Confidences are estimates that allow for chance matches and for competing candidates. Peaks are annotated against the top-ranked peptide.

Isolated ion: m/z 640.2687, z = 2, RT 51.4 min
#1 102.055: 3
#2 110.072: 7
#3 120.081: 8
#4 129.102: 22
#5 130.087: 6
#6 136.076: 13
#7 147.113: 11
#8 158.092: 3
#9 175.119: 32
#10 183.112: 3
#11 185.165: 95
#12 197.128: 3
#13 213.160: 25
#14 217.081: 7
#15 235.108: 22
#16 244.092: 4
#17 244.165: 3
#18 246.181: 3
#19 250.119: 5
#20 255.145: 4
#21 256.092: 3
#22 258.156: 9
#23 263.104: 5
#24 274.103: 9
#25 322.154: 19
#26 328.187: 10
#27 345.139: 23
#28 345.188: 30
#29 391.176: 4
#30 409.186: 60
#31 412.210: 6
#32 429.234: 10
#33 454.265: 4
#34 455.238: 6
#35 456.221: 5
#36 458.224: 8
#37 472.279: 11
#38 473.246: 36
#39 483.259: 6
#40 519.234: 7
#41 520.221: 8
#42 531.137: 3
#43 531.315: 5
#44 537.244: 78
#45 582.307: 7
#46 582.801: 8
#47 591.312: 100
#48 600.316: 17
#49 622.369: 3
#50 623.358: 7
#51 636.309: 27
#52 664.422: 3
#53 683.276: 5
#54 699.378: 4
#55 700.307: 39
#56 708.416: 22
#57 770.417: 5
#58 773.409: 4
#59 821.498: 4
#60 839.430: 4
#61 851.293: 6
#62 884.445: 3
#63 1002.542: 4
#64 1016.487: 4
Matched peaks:
- 175.119: y1 +R
- 322.154: y2 +M[+15.9949]
- 409.186: y3 +S
- 537.244: y4 +Q
- 700.307: y5 +Y
- 851.293: y6 +C[+47.9847]
- 213.160: b2 +LV
- 328.187: b3 +D
- 429.234: b4 +T
- 158.092: y1-NH3
- 258.156: y2-CH4SO
- 345.188: y3-CH4SO
- 391.176: y3-H2O
- 473.246: y4-CH4SO
- 519.234: y4-H2O
- 520.221: y4-NH3
- 636.309: y5-CH4SO
- 683.276: y5-NH3
- 185.165: a2
- 217.081: internal DT
- 531.137: internal DTC[+47.9847]Y
- 136.076: imm Y
Top candidate: LVDTC[+47.9847]YQSM[+15.9949]R
Confidence: 90%
Precursor error: +0.6 ppm
Explained intensity: 57%
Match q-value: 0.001
Source protein: 1-acyl-sn-glycerol-3-phosphate acyltransferase beta (Agpat2, Q8K3K7)
Position in protein: 244-253
Taxon: Mus musculus

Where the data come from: The biological source of the sample is Mus musculus. Membrane preparations extracted with 100 mM Na2CO3 pH 11, pellets solubilized in ComplexioLyte91, short SDS-PAGE, in-gel tryptic digestion; nanoLC C18 reversed-phase, LTQ Orbitrap XL (also Q Exactive HF-X), label-free quantification. Sample details: genotype: wild type; material: intestine; extract: integral membrane fraction (carbonate-extracted); time: adult. Digestion: trypsin.